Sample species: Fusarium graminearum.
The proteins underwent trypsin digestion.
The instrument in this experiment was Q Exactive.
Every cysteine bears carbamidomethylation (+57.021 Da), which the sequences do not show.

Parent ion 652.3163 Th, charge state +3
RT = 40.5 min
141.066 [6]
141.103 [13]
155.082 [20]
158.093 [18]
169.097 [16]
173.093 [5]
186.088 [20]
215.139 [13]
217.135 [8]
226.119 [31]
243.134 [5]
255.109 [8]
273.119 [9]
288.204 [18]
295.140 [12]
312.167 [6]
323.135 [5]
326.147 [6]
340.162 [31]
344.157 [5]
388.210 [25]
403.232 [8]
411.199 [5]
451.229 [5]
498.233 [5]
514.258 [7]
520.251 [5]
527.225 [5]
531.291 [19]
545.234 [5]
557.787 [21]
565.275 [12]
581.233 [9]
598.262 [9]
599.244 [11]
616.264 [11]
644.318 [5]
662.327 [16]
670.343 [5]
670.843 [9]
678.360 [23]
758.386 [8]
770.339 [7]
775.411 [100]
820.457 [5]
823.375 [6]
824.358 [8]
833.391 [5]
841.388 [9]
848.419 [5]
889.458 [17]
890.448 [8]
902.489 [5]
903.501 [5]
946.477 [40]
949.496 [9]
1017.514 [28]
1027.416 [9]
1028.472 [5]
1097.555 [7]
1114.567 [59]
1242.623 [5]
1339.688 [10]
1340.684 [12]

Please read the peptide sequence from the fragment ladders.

Precursor neutral mass is 1953.927 Da (m/z 652.3163, charge state 3+).

Here is the y series, read from the C-terminus and starting from water plus a proton (19.018):
y2 288.204: +269.186 = a gap that fits L/I + R (order open)
y3 403.232: +115.028 = D
y4 531.291: +128.059 = Q
y5 678.360: +147.069 = F
y6 775.411: +97.051 = P
y7 889.458: +114.047 = N
y8 946.477: +57.019 = G
y9 1017.514: +71.037 = A
y10 1114.567: +97.053 = P
y 1242.623: +128.056 = a gap that fits Q, or A + G (order open)
y 1339.688: +97.065 = P
What is left from the last y ion to MH+: 615.25 = a stretch that the mass alone does not identify

b ions read from the N-terminal end; the starting point is a proton (1.007):
b2 186.088: +185.081 = a gap that fits A + N, or G + Q (order open)
b3 273.119: +87.031 = S
b 545.234: +272.115 = a stretch that the mass alone does not identify
b 616.264: +71.030 = A
b 770.339: +154.075 = a gap that fits G + P (order open)
b 841.388: +71.049 = A

The complement of y 1242.623 lies 57.02 from b 770.339: G

What the steps support is <185.081>S<272.115>APGAPAGNPFQD<269.186>; they leave the rest open.

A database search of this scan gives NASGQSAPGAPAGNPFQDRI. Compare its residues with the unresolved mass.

Gap 185.081 -> NA (185.080)
Gap 272.115 -> GQS (272.112)
Gap 269.186 -> RI (269.185)
Total: 1953.929 Da calculated, 1953.927 Da from the precursor.

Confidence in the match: confident
Peak identities:
141.103	internal AP-CO
155.082	internal PG
158.093	a2
169.097	internal AP
186.088	b2
226.119	internal APG
255.109	b3-H2O
273.119	b3
288.204	y2
340.162	internal PAGN
344.157	internal ASGQ
388.210	y6++
403.232	y3
451.229	internal PGAPAG
514.258	y4-NH3
527.225	b6-H2O
531.291	y4
545.234	b6
557.787	y10++
598.262	b7-H2O
599.244	b7-NH3
616.264	b7
644.318	internal PFQDR
670.343	y13++
678.360	y5
758.386	y6-NH3
770.339	b9
775.411	y6
823.375	b10-H2O
824.358	b10-NH3
841.388	b10
889.458	y7
946.477	y8
1017.514	y9
1097.555	y10-NH3
1114.567	y10
1242.623	y12
1339.688	y13
1340.684	y13 isotope